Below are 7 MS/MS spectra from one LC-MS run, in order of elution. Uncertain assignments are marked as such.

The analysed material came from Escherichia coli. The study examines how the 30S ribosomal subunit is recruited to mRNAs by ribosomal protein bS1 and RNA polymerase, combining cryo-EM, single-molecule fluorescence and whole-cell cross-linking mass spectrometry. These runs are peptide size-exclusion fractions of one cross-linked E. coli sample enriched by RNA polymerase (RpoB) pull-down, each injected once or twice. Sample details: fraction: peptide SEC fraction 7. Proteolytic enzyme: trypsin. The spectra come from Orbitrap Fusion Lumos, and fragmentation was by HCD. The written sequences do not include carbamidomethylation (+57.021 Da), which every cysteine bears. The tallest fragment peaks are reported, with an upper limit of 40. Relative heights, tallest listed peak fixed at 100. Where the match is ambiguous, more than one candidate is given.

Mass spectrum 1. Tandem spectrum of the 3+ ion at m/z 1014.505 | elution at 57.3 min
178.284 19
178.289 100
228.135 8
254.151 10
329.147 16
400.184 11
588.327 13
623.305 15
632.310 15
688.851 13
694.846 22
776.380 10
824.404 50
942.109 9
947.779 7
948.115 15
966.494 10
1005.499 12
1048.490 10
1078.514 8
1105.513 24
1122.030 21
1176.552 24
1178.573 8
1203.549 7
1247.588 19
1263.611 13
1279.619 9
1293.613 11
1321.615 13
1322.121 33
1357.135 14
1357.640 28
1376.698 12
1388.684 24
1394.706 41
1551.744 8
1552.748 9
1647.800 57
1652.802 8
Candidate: VQSGIHGNATQTSIPGVFAAGDVMDHIYR (90%)
Formula: C132H205N39O42S | Calculated mass: 3040.4825 Da | From protein: Thioredoxin reductase (trxB, P0A9P5)
Peak assignments:
178.284 19 ?
178.289 100 ?
228.135 8 b2
254.151 10 int PGV
329.147 16 ?
400.184 11 ?
588.327 13 y4
623.305 15 ?
632.310 15 b13-H2O 2+
688.851 13 b14-H2O 2+
694.846 22 ?
776.380 10 ?
824.404 50 y15 2+
942.109 9 ?
947.779 7 ?
948.115 15 ?
966.494 10 ?
1005.499 12 ?
1048.490 10 y8
1078.514 8 ?
1105.513 24 y9
1122.030 21 ?
1176.552 24 y10
1178.573 8 ?
1203.549 7 ?
1247.588 19 y11
1263.611 13 b13-H2O
1279.619 9 ?
1293.613 11 ?
1321.615 13 ?
1322.121 33 ?
1357.135 14 ?
1357.640 28 ?
1376.698 12 b14-H2O
1388.684 24 ?
1394.706 41 b14
1551.744 8 ?
1552.748 9 ?
1647.800 57 y15
1652.802 8 ?
Another precursor seems to contribute: AEQAGDNLSCIMVTYPSTHGVYEETIR/3 at m/z 1014.47, with b3 329.147 | b4 400.184 | y8 966.494 | y12 1388.684 | y13 1551.744 | y14 1652.802

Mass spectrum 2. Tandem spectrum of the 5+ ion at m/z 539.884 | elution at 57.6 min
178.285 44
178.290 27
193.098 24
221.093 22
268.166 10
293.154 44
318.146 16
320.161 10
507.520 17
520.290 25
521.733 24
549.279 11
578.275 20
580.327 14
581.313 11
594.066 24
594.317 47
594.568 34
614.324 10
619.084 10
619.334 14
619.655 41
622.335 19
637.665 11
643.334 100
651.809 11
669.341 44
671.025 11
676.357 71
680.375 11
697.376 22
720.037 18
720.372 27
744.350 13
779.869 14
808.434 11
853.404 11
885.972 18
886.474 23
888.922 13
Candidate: HITSVMVADGDHLLGVLHM[Oxidation]HDLLR (90%)
Formula: C117H191N35O34S2 | Calculated mass: 2694.3734 Da | From protein: Arabinose 5-phosphate isomerase KdsD (kdsD, Q8X9J0)
Peak assignments:
178.285 44 ?
178.290 27 ?
193.098 24 ?
221.093 22 ?
268.166 10 ?
293.154 44 ?
318.146 16 ?
320.161 10 ?
507.520 17 ?
520.290 25 b5-H2O
521.733 24 ?
549.279 11 ?
578.275 20 ?
580.327 14 ?
581.313 11 y15 3+
594.066 24 ?
594.317 47 ?
594.568 34 ?
614.324 10 ?
619.084 10 ?
619.334 14 ?
619.655 41 y16 3+
622.335 19 ?
637.665 11 ?
643.334 100 y17 3+
651.809 11 ?
669.341 44 b6
671.025 11 ?
676.357 71 y18 3+
680.375 11 ?
697.376 22 ?
720.037 18 y19 3+
720.372 27 y19 3+ isotope
744.350 13 ?
779.869 14 ?
808.434 11 ?
853.404 11 ?
885.972 18 ?
886.474 23 ?
888.922 13 ?

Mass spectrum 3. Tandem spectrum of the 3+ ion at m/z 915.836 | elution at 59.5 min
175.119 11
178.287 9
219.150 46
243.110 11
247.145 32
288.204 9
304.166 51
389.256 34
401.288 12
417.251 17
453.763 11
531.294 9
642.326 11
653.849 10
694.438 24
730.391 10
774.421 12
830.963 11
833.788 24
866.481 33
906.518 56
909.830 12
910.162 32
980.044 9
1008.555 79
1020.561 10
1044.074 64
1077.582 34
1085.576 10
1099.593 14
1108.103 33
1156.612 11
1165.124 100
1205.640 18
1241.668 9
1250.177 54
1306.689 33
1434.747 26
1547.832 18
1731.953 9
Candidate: FVGINQAGQVALLQTQGNPDGHVILR (99%)
Formula: C121H197N37O36 | Calculated mass: 2744.4722 Da | From protein: Phospho-2-dehydro-3-deoxyheptonate aldolase, Tyr-sensitive (aroF, P00888)
Peak assignments:
175.119 11 y1
178.287 9 ?
219.150 46 a2
243.110 11 int NQ
247.145 32 b2
288.204 9 y2
304.166 51 b3
389.256 34 a4
401.288 12 y3
417.251 17 b4
453.763 11 y8 2+
531.294 9 b5
642.326 11 b6-NH3
653.849 10 y12 2+
694.438 24 y6
730.391 10 b7
774.421 12 y14 2+
830.963 11 y15 2+
833.788 24 y24 3+
866.481 33 y16 2+
906.518 56 y8
909.830 12 precursor-H2O 3+
910.162 32 precursor-NH3 3+
980.044 9 y18 2+
1008.555 79 y19 2+
1020.561 10 y9
1044.074 64 y20 2+
1077.582 34 y10
1085.576 10 b11
1099.593 14 y21-NH3 2+
1108.103 33 y21 2+
1156.612 11 y22-NH3 2+
1165.124 100 y22 2+
1205.640 18 y11
1241.668 9 y24-NH3 2+
1250.177 54 y24 2+
1306.689 33 y12
1434.747 26 y13
1547.832 18 y14
1731.953 9 y16

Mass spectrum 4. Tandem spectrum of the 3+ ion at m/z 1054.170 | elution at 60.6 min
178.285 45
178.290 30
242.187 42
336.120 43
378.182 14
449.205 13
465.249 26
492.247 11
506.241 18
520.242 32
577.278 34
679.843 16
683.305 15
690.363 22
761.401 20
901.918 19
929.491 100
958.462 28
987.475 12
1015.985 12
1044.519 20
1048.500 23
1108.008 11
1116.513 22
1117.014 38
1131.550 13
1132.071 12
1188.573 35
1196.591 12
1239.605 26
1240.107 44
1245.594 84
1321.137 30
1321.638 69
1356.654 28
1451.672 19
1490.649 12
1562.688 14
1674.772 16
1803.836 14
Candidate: GDYLAYSEEEHPVALQLGGSDPAALAQCAK (99%)
Formula: C137H210N36O48S | Calculated mass: 3159.4819 Da | From protein: tRNA-dihydrouridine(20/20a) synthase (dusA, Q8X5V6)
Peak assignments:
178.285 45 ?
178.290 30 ?
242.187 42 ?
336.120 43 b3
378.182 14 y3
449.205 13 b4
465.249 26 y9 2+
492.247 11 a5
506.241 18 y4
520.242 32 b5
577.278 34 y5
679.843 16 y14 2+
683.305 15 b6
690.363 22 y6
761.401 20 y7
901.918 19 b16 2+
929.491 100 y9
958.462 28 b17 2+
987.475 12 ?
1015.985 12 ?
1044.519 20 y10
1048.500 23 precursor-NH3 3+
1108.008 11 b21-NH3 2+
1116.513 22 b21 2+
1117.014 38 b21 2+ isotope
1131.550 13 y11
1132.071 12 ?
1188.573 35 y12
1196.591 12 ?
1239.605 26 y24 2+
1240.107 44 y24 2+ isotope
1245.594 84 y13
1321.137 30 y25 2+
1321.638 69 y25 2+ isotope
1356.654 28 y26 2+
1451.672 19 ?
1490.649 12 b13
1562.688 14 ?
1674.772 16 b15
1803.836 14 ?

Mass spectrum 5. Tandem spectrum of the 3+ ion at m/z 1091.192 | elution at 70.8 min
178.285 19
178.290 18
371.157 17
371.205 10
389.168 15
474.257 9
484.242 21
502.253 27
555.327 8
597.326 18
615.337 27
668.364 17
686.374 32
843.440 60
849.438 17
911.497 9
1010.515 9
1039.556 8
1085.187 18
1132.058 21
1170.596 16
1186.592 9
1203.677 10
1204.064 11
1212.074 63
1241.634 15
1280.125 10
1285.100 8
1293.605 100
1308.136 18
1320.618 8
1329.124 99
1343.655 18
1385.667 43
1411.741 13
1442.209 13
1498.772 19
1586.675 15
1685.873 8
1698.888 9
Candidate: SATELLAYCNETGYSLSGLAMQNELALHSK (99%)
Formula: C140H223N37O49S2 | Calculated mass: 3270.5537 Da | From protein: L-serine dehydratase 1 (sdaA, P16095)
Peak assignments:
178.285 19 ?
178.290 18 ?
371.157 17 b4-H2O
371.205 10 y3
389.168 15 b4
474.257 9 a5
484.242 21 b5-H2O
502.253 27 b5
555.327 8 y5
597.326 18 b6-H2O
615.337 27 b6
668.364 17 b7-H2O
686.374 32 b7
843.440 60 ?
849.438 17 b8
911.497 9 y8
1010.515 9 y19 2+
1039.556 8 y9
1085.187 18 precursor-H2O 3+
1132.058 21 y21 2+
1170.596 16 y10
1186.592 9 ?
1203.677 10 ?
1204.064 11 ?
1212.074 63 y22 2+
1241.634 15 y11
1280.125 10 ?
1285.100 8 y23-NH3 2+
1293.605 100 y23 2+
1308.136 18 ?
1320.618 8 y24-NH3 2+
1329.124 99 y24 2+
1343.655 18 ?
1385.667 43 y25 2+
1411.741 13 y13
1442.209 13 y26 2+
1498.772 19 y14
1586.675 15 ?
1685.873 8 ?
1698.888 9 y16

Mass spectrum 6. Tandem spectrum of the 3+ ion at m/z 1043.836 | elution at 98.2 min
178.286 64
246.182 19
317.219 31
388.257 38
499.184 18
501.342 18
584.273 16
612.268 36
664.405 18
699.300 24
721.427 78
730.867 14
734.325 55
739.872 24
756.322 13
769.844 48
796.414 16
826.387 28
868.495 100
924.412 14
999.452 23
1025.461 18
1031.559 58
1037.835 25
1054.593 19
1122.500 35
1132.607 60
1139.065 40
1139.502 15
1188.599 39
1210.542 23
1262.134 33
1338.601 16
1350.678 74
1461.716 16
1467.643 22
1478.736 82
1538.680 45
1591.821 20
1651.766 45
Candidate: MSTTWFVGADWLAEHIDDPEIQIIDAR (60%)
Peak assignments:
178.286 64 ?
246.182 19 ?
317.219 31 ?
388.257 38 ?
499.184 18 ?
501.342 18 ?
584.273 16 ?
612.268 36 ?
664.405 18 ?
699.300 24 ?
721.427 78 ?
730.867 14 ?
734.325 55 ?
739.872 24 ?
756.322 13 ?
769.844 48 ?
796.414 16 ?
826.387 28 ?
868.495 100 ?
924.412 14 ?
999.452 23 ?
1025.461 18 ?
1031.559 58 ?
1037.835 25 precursor-H2O 3+
1054.593 19 y9
1122.500 35 ?
1132.607 60 ?
1139.065 40 y20 2+
1139.502 15 ?
1188.599 39 y21 2+
1210.542 23 ?
1262.134 33 y22 2+
1338.601 16 ?
1350.678 74 ?
1461.716 16 ?
1467.643 22 ?
1478.736 82 ?
1538.680 45 ?
1591.821 20 ?
1651.766 45 ?

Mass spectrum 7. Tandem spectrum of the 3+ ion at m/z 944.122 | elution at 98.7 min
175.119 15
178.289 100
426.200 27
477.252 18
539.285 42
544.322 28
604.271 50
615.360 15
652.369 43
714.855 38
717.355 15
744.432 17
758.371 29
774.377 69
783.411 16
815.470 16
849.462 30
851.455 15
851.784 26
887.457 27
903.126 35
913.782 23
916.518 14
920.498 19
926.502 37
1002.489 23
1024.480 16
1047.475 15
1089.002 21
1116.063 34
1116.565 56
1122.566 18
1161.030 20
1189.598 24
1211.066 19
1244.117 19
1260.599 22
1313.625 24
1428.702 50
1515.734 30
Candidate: ENPVLIM[Oxidation]GDM[Oxidation]NISPGDLDIGIGEENR (60%)
Peak assignments:
175.119 15 y1
178.289 100 ?
426.200 27 ?
477.252 18 ?
539.285 42 ?
544.322 28 ?
604.271 50 y5
615.360 15 ?
652.369 43 ?
714.855 38 ?
717.355 15 y6
744.432 17 ?
758.371 29 ?
774.377 69 y7
783.411 16 ?
815.470 16 ?
849.462 30 ?
851.455 15 ?
851.784 26 ?
887.457 27 y8
903.126 35 ?
913.782 23 ?
916.518 14 ?
920.498 19 ?
926.502 37 ?
1002.489 23 y9
1024.480 16 ?
1047.475 15 ?
1089.002 21 ?
1116.063 34 ?
1116.565 56 ?
1122.566 18 ?
1161.030 20 ?
1189.598 24 ?
1211.066 19 ?
1244.117 19 ?
1260.599 22 ?
1313.625 24 ?
1428.702 50 ?
1515.734 30 ?